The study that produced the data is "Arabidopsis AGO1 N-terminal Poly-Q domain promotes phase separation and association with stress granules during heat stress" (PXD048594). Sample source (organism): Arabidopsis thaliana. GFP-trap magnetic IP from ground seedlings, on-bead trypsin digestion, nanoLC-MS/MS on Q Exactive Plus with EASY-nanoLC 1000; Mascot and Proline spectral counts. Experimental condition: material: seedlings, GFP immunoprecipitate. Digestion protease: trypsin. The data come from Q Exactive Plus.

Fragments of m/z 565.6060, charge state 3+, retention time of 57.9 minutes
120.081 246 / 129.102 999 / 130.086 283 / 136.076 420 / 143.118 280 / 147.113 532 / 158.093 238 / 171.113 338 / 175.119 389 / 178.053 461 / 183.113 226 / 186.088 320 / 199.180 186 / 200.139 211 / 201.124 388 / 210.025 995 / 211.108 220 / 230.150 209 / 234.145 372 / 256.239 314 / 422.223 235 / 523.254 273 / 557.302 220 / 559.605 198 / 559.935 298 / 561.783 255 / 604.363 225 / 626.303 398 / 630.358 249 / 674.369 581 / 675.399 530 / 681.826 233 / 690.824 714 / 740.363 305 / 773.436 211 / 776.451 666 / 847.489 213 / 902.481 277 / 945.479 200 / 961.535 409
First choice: QSVEEERGSAVSMASK
Match confidence: 0.90
Molecular formula: C67H115N21O28S; Mass error: +1.2 ppm; Bonds covered: 7 of 15
Annotated peaks: y1 +K at 147.113, y2 +S at 234.145, y5 +SMA at 523.254, y11^2 at 561.783, y12^2 +E at 626.303, y13^2 +E at 690.824, y14^2 +V at 740.363, y1-H2O at 129.102, y1-NH3 at 130.086, y13-H2O^2 at 681.826, precursor-H2O^3 at 559.605, precursor-NH3^3 at 559.935